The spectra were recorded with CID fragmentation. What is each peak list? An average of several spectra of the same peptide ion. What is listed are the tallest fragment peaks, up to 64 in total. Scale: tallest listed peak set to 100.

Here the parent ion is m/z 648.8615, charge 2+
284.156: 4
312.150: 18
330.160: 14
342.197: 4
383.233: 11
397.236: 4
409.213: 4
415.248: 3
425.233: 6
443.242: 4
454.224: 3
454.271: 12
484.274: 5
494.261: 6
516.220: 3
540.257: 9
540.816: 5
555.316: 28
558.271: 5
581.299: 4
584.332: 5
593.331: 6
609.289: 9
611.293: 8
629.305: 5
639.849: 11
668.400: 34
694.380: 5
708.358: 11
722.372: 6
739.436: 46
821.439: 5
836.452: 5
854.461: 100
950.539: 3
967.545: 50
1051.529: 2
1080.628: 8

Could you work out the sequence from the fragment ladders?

From precursor m/z 648.8615 and charge 2+, the neutral mass comes to 1295.708 Da.

y series | from C-terminus | start H2O + H+ (19.018):
y? 383.233: +364.215 = a gap, not read here
y? 454.271: +71.038 = A
y? 555.316: +101.045 = T
y? 668.400: +113.084 = L/I
y? 739.436: +71.036 = A
y? 854.461: +115.025 = D
y? 967.545: +113.084 = L/I
y? 1080.628: +113.083 = L/I
Step from the final y ion to the whole peptide (MH+): 216.09 = perhaps C + L/I, or D + T, or E + S (order unknown)

The b ladder begins at 1.007 (a proton) and is read from the N-terminus:
b? 330.160: +329.153 = a gap, not read here
b? 443.242: +113.082 = L/I
b? 558.271: +115.029 = D
b? 629.305: +71.034 = A
b? 1051.529: +422.224 = a gap, not read here
What remains between the final b ion and the whole peptide (MH+, less water)? 227.18 = perhaps K + V (order unknown)

Across the two ladders, b 1051.529 to the complement of y 383.233: 137.04 = H

From these steps alone: (216.09 Da)LLDALTAH(227.18 Da). L is written for L/I.

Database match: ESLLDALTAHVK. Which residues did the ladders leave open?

- ES: calculated 216.075, observed 216.09
- VK: calculated 227.163, observed 227.18
Its calculated mass is 1295.709 Da, and the precursor gives 1295.708.

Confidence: confident
Interpreted peaks: 383.233 y3 +HVK | 454.271 y4 +A | 555.316 y5 +T | 668.400 y6 +L | 739.436 y7 +A | 854.461 y8 +D | 967.545 y9 +L | 484.274 y9^2+ | 1080.628 y10 +L | 540.816 y10^2+ | 584.332 y11^2+ +S | 330.160 b3 +ESL | 443.242 b4 +L | 558.271 b5 +D | 629.305 b6 +A | 1051.529 b10 | 836.452 y8-H2O | 312.150 b3-H2O | 425.233 b4-H2O | 540.257 b5-H2O | 611.293 b6-H2O | 415.248 a4 | 639.849 p-H2O^2+ | 342.197 internal-LLD | 409.213 internal-TAHV